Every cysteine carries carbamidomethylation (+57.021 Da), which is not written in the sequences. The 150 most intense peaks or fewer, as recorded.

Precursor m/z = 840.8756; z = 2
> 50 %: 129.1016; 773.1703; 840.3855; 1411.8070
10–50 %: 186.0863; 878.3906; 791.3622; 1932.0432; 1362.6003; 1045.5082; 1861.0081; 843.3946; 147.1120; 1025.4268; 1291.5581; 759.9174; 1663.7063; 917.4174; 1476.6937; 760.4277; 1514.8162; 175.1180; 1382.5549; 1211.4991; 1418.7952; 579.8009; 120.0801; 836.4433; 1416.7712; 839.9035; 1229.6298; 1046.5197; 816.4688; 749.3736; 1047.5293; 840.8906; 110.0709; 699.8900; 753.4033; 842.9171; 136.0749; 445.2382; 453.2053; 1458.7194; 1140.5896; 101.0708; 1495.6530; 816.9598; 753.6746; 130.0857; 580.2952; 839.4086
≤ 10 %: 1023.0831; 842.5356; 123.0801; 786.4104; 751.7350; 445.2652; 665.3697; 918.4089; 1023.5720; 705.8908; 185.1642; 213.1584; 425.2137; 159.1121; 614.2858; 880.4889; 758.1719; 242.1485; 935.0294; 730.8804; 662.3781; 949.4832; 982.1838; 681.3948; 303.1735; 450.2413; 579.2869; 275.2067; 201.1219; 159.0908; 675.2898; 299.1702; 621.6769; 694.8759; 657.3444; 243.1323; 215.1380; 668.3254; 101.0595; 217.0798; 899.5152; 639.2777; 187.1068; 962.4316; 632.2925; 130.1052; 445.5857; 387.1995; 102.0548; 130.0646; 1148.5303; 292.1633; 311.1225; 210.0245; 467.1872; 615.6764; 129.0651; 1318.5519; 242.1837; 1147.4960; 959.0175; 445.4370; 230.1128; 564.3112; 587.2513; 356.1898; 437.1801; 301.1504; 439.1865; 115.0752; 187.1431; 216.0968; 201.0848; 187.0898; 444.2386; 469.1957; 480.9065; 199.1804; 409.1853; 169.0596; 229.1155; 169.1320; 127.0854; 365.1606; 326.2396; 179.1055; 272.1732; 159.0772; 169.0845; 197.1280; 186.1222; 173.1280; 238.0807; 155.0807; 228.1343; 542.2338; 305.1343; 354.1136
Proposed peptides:
  GQLGNWM(ox)SPDEFQR (prob. 0.99)
Modifications: oxidation on M7; Chemical formula: C72H105N21O24S; Theoretical neutral mass: 1679.7362 Da; Mass error: +0.3 ppm; Cleavages seen: 11 of 13; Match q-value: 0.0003; Species: Mus musculus; Observed mass: 1679.737 Da
Fragment assignments: 175.1180 -> y1; 303.1735 -> y2; 450.2413 -> y3; 579.2869 -> y4; 791.3622 -> y6; 878.3906 -> y7; 1025.4268 -> y8; 1211.4991 -> y9; 1382.5549 -> y11; 1495.6530 -> y12; 186.0863 -> b2; 299.1702 -> b3; 356.1898 -> b4; 169.0596 -> b2-NH3; 453.2053 -> b5-NH3; 639.2777 -> b6-NH3; 101.0708 -> Imm-Q; 102.0548 -> Imm-E; 120.0801 -> Imm-F; 159.0908 -> Imm-W; 187.0898 -> b2 iso1

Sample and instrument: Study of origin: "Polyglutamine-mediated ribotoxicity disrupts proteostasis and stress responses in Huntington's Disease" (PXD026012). Species listed for the study: Homo sapiens and Mus musculus. Sample conditions: method: HCD, Orbitrap MS/MS peak list (MaxQuant). The sample was digested using trypsin. Processing: isotope clusters collapsed and converted to charge 1; other peaks left as measured.